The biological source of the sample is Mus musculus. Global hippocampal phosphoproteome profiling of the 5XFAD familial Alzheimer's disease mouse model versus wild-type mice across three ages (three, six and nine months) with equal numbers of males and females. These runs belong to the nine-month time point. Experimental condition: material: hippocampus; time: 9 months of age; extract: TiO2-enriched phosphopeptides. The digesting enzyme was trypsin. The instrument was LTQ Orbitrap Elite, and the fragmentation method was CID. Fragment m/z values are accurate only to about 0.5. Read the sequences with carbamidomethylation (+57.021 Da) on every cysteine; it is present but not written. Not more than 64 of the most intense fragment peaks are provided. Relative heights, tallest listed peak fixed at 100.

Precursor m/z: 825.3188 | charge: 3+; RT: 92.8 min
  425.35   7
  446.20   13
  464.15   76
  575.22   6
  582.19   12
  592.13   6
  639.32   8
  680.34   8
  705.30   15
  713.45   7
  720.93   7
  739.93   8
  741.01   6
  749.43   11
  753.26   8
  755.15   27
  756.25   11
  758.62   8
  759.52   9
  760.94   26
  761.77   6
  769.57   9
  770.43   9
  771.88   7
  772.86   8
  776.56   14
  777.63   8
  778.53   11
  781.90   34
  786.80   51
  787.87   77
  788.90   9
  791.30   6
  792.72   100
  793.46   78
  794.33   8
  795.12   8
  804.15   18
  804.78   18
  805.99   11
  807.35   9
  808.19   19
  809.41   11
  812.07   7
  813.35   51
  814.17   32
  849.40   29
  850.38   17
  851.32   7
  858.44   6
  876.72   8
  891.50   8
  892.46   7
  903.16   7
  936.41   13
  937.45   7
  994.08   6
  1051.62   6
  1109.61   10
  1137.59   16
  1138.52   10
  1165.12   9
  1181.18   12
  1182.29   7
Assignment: AS(+79.97)GDDS(+79.97)PIFEDDESPLYSLEK (confidence 0.85) / anything else (confidence 0.15)
Calculated mass: 2472.9499 Da
Error: -6.2 ppm
Explained intensity: 33%
Bonds covered: 6 of 20
Protein's organism: Mus musculus
Residues the ladder does not order: A1-S6, P7-I8, F9-D12, P15-L16, Y17-K21
Fragment annotation: 639.32 y5; 849.40 y7; 425.35 y7++; 936.41 y8; 786.80 y13++; 891.50 y15++; 903.16 b8; 705.30 b12++; 813.35 b14++; 1109.61 y19-H2O++; 720.93 b13-H3PO4++; 760.94 b13-H2O++; 792.72 precursor-H3PO4+++; 850.38 y7 M+1; 937.45 y8 M+1